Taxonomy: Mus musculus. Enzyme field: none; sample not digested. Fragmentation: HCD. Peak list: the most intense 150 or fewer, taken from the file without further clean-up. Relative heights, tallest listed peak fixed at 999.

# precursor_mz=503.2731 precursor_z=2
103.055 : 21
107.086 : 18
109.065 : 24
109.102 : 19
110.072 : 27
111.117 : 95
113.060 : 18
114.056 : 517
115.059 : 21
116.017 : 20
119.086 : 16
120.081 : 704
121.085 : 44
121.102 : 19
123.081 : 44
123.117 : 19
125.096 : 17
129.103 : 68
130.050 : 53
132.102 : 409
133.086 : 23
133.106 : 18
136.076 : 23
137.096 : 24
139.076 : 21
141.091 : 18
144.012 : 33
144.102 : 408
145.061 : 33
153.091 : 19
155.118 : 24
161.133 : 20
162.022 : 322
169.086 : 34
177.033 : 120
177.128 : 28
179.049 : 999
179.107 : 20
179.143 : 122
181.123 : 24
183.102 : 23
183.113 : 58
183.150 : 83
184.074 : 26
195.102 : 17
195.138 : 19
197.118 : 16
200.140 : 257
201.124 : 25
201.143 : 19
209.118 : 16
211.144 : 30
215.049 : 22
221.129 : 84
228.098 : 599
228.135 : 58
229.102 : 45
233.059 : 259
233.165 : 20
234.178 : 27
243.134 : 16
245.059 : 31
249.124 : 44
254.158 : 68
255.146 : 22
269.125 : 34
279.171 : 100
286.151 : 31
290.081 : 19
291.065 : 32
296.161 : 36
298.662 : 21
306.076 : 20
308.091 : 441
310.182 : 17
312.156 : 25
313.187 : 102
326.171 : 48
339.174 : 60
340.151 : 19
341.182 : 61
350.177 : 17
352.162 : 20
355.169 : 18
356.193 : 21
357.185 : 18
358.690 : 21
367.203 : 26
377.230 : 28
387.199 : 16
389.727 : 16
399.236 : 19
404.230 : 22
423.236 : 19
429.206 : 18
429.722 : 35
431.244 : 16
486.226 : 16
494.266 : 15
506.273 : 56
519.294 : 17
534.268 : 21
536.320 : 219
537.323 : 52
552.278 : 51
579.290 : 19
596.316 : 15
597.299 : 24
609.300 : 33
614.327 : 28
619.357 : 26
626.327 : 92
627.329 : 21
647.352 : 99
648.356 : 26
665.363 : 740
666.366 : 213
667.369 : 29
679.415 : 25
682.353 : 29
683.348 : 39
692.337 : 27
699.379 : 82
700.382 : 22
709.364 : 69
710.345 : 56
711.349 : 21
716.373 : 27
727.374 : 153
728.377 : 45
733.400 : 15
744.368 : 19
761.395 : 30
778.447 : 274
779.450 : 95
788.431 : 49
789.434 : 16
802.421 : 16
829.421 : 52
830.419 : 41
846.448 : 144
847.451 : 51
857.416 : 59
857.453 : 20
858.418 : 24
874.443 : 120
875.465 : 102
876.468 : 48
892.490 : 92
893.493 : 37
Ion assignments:
y1+ +I 132.102
y2+ +F 279.171
y4+ +RT 536.320
y5+ +E 665.363
y6+ +L 778.447
y6++ 389.727
y7+ +N 892.490
b1+ +(ac)-A 114.056
b2+ +N 228.098
b3+ +L 341.182
b5+ +ER 626.327
b6+ +T 727.374
b7+ +F 874.443
y4-NH3+ 519.294
y5-H2O+ 647.352
y7-NH3+ 875.465
b5-NH3+ 609.300
b6-H2O+ 709.364
b6-NH3+ 710.345
b7-NH3+ 857.416
a3+ 313.187
a6+ 699.379
a7+ 846.448
precursor-H2O++ 494.266
internal-NL-CO 200.140
internal-TF-CO 221.129
internal-NL 228.135
internal-LE 243.134
internal-TF 249.124
internal-ER 286.151
internal-ERT 387.199
internal-LER 399.236
internal-ERTF 534.268
imm F 120.081
b1+ iso1 115.059
imm F iso1 121.085
y1+ iso1 133.106
internal-NL-CO iso1 201.143
b2+ iso1 229.102
y4+ iso1 537.323
b5+ iso1 627.329
y5-H2O+ iso1 648.356
y5+ iso1 666.366
y5+ iso2 667.369
a6+ iso1 700.382
b6-NH3+ iso1 711.349
b6+ iso1 728.377
y6+ iso1 779.450
a7+ iso1 847.451
b7-NH3+ iso1 858.418
y7-NH3+ iso1 876.468
y7+ iso1 893.493
First choice: (ac)-ANLERTFI
Confidence in the match: very strong
Formula: C45H72N12O14; Calculated mass: 1004.5291 Da; Error: +2.5 ppm; Backbone bonds with an ion: 7 of 7; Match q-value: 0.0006; Observed mass: 1004.532 Da